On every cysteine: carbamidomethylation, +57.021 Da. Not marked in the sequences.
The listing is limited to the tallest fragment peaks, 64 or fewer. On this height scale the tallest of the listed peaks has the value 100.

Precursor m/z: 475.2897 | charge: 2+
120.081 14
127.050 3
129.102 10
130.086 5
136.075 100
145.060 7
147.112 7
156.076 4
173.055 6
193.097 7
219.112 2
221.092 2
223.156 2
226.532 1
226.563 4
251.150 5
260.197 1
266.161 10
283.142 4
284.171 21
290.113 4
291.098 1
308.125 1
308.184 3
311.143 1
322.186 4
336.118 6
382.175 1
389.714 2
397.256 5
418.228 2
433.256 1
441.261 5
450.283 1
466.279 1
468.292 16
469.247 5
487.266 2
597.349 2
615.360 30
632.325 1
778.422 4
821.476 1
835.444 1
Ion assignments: {"y1": 147.112, "y2": 260.197, "y7": 821.476, "y1-18": 129.102, "y1-17": 130.086, "prec-18^2+": 466.279, "immonium F": 120.081}
ID: KAITEFLK
Certainty: 0.90
Calculated mass: 948.5644 Da
Precursor error: +0.5 ppm
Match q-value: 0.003
Source protein: Indolepyruvate oxidoreductase subunit IorA (Ferpe_0303, H9UAA1)
Species: Fervidobacterium pennivorans
Probably co-isolated: DGYFALHK (2+), giving b2 173.055, y2 284.171, b3 336.118, y3 397.256, y4 468.292, y5 615.360, y6 778.422, y7 835.444

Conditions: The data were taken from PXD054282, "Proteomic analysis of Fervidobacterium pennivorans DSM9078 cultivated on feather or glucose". The specimen is from Fervidobacterium pennivorans DSM 9078. The enzyme used for digestion was trypsin. Mass spectrometer: Orbitrap Exploris 480.